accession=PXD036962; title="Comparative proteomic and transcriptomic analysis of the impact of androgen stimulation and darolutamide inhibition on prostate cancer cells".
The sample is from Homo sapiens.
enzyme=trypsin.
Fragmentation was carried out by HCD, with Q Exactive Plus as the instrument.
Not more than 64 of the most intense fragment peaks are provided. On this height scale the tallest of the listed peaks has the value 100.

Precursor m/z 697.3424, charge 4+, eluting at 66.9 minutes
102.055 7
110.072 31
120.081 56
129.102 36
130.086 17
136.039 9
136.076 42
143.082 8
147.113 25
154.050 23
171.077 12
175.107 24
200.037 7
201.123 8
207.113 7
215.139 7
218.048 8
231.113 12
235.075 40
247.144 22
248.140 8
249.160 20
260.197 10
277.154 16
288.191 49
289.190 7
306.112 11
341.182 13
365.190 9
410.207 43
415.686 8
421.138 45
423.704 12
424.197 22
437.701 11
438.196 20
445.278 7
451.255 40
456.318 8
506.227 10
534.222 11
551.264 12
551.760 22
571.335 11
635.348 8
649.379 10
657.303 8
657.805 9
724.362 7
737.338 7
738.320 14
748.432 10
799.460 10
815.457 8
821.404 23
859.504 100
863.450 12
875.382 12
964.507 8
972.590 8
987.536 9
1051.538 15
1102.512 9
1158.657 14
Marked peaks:
mz,ion
147.113,y_1
260.197,y_2
635.348,y_5
748.432,y_6
863.450,y_7
964.507,y_8
1051.538,y_9
129.102,y_1-H2O
130.086,y_1-NH3
456.318,y_4-CH4SO
799.460,y_7-CH4SO
987.536,y_9-CH4SO
737.338,b_6-H2O
738.320,b_6-NH3
875.382,b_7-NH3
437.701,b_7-H2O++
438.196,b_7-NH3++
1102.512,b_9-NH3
551.264,b_9-H2O++
551.760,b_9-NH3++
657.303,b_11-H2O++
657.805,b_11-NH3++
248.140,a_2
341.182,internal-PDK
102.055,immonium E
110.072,immonium H
120.081,immonium F
Best match: QFDHLNHLNPDKFESTDLDM[Oxidation]LIK
Confidence: 90%
Mods: oxidation on M20; Precursor error: +0.8 ppm; Intensity explained: 36%; Cleavages seen: 7 of 22; Source protein: Nucleobindin-2 (NUCB2, P80303); Residues: 138-160; Species: Homo sapiens; Order taken from the database: Q1-E14, D19-L21